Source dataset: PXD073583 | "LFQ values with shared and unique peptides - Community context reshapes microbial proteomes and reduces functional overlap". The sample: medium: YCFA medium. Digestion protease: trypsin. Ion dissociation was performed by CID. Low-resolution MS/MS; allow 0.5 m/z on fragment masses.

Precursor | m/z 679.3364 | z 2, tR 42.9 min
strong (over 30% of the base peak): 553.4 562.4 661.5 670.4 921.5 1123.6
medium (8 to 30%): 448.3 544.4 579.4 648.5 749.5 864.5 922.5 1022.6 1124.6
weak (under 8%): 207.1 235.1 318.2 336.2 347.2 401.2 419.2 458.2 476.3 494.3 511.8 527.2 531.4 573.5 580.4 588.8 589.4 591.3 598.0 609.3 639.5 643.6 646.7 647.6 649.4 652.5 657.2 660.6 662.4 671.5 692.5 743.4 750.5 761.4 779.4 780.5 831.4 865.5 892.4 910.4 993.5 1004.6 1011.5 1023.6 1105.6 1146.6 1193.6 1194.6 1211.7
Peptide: YATTGDGIMTSIK, probability 0.99
Modifications: none; Bond coverage: 11 of 12; Source protein: Phosphoglucosamine mutase (glmM, A0A1M6FJV8); Protein's organism: Butyrivibrio fibrisolvens; Neutral mass: 1356.658 Da; Residues whose order the peaks leave open: S11-I12
Fragment matches: precursor-H2O^2 (670.4) | y11-H2O^2 (553.4) | y9 (921.5) | y11^2 (562.4) | y11 (1123.6) | y10 (1022.6) | y5 (579.4) | y7 (749.5) | y8 (864.5) | y9 M+1 (922.5) | y4 (448.3) | y11 M+1 (1124.6) | b4-H2O (419.2) | y10 M+1 (1023.6) | b8-H2O (761.4) | b6 (609.3) | b2 (235.1) | y3 (347.2) | b3 (336.2) | y7 M+1 (750.5) | y8 M+1 (865.5) | b8 (779.4) | b6-H2O (591.3) | y12^2 (598.0) | b9-H2O (892.4) | b9 (910.4) | y5 M+1 (580.4) | a2 (207.1) | b10-H2O (993.5) | y6 (692.5) | b12-H2O (1193.6) | y12 (1194.6) | b10 (1011.5) | b5-H2O (476.3) | b8 M+1 (780.5) | b3-H2O (318.2) | b12 (1211.7) | y11-H2O (1105.6)